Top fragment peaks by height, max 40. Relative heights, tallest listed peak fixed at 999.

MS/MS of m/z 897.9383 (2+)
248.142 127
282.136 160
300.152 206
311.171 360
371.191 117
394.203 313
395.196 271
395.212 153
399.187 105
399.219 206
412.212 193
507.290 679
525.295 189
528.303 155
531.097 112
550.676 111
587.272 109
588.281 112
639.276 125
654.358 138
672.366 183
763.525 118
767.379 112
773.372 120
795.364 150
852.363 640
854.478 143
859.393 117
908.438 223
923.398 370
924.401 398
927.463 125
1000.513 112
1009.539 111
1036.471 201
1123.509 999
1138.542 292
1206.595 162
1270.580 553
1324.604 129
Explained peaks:
852.363,y6
923.398,y7
1036.471,y8
1123.509,y9
1270.580,y10
311.171,b3
412.212,b4
525.295,b5
672.366,b6
859.393,y7-CH4SO
394.203,b4-H2O
395.196,b4-NH3
507.290,b5-H2O
654.358,b6-H2O
854.478,b8-H2O
924.401,y7 M+1
First choice: NPVTIFSLATNEM[+15.9949]WR
Reliability: 99%
PTMs: oxidation on M13 | Elemental formula: C80H123N21O24S | Cleavages seen: 7 of 14 | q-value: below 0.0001 | Protein's organism: Bos taurus | Precursor neutral mass: 1793.862 Da
Apparently also in the isolation window: AVEVAWETLQEEFSR (2+), giving b3 300.152, b4 399.219, y7 908.438, y10 1324.604

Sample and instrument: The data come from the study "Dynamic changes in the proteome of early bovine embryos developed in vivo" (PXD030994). The sample originates from Bos taurus. Embryo pools lysed, reduced, alkylated and Trypsin/LysC digested with PreOmics iST kit; one embryo-equivalent (~300 ng) on Aurora C18 nanoLC column, 120 min gradient, timsTOF Pro DDA-PASEF; spectral counting quantification. Sample conditions: strain: Holstein (donor dams); material: pooled embryos; setting: developed in vivo; time: 8-12 cell stage. Protease: trypsin. The mass spectrometer was timsTOF Pro.